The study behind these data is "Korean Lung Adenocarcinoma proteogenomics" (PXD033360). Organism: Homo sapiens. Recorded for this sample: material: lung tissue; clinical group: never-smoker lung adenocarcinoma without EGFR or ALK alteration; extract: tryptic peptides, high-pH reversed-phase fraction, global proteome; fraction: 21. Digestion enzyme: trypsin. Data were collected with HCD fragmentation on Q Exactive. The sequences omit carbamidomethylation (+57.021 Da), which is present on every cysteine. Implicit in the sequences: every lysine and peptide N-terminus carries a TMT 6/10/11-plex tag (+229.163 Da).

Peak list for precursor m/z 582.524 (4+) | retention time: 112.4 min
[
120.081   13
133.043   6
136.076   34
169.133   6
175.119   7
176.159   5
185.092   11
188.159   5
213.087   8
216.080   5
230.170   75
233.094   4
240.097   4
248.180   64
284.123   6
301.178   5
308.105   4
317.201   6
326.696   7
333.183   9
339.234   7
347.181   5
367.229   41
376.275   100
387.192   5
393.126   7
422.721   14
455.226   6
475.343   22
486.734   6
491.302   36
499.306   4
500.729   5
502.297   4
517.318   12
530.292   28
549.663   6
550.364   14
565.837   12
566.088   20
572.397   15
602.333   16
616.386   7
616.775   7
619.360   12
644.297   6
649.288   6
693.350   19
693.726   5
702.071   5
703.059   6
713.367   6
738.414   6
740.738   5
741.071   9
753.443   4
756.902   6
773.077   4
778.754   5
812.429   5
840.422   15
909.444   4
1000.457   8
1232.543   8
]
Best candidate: HYYFCM(ox)MTEAEQDK
P(correct): 0.50
Alternatives: HYYFCMM(ox)TEAEQDK (0.40)
Protein: Protein Niban 2 (NIBAN2, Q96TA1)
Taxon: Homo sapiens
Precursor neutral mass: 2326.067 Da
Ions assigned (best match):
| m/z | ion |
|---|---|
| 120.081 | imm(F) |
| 133.043 | imm(C(cam)) |
| 136.076 | imm(Y) |
| 230.170 | tag ion |
| 233.094 | MT internal |
| 301.178 | y3-H2O²⁺ |
| 308.105 | FC internal |
| 339.234 | a1 |
| 347.181 | b3²⁺ |
| 367.229 | b1 |
| 376.275 | y1 |
| 491.302 | y2 |
| 500.729 | b5²⁺ |
| 502.297 | a2 |
| 530.292 | b2 |
| 602.333 | y3-NH3 |
| 619.360 | y3 |
| 693.350 | b3 |
| 812.429 | a4 |
| 840.422 | b4 |
| 1000.457 | b5 |